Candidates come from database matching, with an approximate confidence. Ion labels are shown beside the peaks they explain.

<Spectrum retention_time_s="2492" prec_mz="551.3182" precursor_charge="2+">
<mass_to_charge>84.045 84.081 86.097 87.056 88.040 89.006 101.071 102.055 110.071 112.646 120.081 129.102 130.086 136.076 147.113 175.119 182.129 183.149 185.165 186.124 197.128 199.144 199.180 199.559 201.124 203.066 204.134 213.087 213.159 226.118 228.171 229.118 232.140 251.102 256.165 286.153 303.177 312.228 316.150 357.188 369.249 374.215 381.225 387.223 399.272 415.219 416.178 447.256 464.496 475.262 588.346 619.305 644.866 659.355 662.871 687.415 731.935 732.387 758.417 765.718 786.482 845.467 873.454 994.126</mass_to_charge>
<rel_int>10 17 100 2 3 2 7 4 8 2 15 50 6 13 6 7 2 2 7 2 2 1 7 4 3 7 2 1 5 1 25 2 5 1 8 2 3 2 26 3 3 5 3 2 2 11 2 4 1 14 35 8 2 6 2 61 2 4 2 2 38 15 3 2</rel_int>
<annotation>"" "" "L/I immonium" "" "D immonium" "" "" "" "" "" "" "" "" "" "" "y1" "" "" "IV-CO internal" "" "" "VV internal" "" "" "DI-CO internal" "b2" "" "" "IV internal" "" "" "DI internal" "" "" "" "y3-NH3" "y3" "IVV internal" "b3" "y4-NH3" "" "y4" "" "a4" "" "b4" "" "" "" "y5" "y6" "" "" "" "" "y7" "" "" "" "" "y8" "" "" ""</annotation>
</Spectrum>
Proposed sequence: SDIVVITAGAR
Confidence: near certain, 99%
Modifications: none
Chemical formula: C47H84N14O16
Mass error: +2.6 ppm
Backbone bonds with an ion: 8 of 10
Peptide ends: one end was not made by the enzyme

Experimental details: organism=Schistosoma mansoni. The sample: material: esophageal fragment; time: adult, 45 days after mouse infection. The proteins were cleaved with trypsin.